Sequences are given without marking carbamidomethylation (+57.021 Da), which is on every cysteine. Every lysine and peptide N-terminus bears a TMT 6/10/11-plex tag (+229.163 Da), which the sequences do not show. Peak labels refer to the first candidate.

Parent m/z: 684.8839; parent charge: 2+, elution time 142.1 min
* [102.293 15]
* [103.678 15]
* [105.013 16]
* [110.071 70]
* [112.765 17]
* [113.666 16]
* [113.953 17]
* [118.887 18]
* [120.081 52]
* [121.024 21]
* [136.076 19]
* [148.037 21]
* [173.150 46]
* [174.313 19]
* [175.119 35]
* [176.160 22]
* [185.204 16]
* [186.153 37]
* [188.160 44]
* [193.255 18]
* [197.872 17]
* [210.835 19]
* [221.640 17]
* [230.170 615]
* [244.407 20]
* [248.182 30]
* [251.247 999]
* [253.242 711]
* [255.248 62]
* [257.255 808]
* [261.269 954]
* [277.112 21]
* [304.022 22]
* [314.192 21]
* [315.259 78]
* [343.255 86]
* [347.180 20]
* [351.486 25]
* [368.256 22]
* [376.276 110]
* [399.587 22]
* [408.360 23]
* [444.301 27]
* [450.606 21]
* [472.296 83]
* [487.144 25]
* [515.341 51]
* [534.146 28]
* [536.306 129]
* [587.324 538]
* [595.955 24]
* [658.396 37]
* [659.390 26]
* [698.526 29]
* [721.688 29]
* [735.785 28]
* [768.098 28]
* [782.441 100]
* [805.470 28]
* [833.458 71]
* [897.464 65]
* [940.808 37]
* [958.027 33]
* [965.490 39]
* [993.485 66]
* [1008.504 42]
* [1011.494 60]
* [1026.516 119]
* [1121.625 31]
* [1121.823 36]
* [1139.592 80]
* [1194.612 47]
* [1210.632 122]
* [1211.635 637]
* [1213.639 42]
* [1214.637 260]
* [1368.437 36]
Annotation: 376.276 = y1 | 536.306 = y2 | 782.441 = y4 | 897.464 = y5 | 1026.516 = y6 | 343.255 = b1 | 472.296 = b2 | 587.324 = b3 | 833.458 = b5 | 993.485 = b6 | 1008.504 = y6-H2O | 315.259 = a1 | 444.301 = a2 | 805.470 = a5 | 965.490 = a6 | 120.081 = imm F | 230.170 = tag ion
Peptide: LEDVFCK, 0.95
Modifications: only the fixed ones
Calculated mass: 1367.7525 Da
Precursor mass error: +0.6 ppm
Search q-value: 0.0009
Taxon: Mytilus galloprovincialis

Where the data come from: Organism: Mytilus galloprovincialis. Experimental condition: run type: fraction series; material: gills; mixed conditions: control, solvent control (acetone) and TDCPP 10 µg/L at 7 and 28 days; extract: high pH reversed-phase peptide fraction; fraction: fraction 5. Proteins were subjected to digestion with trypsin. Run on LTQ Orbitrap Elite.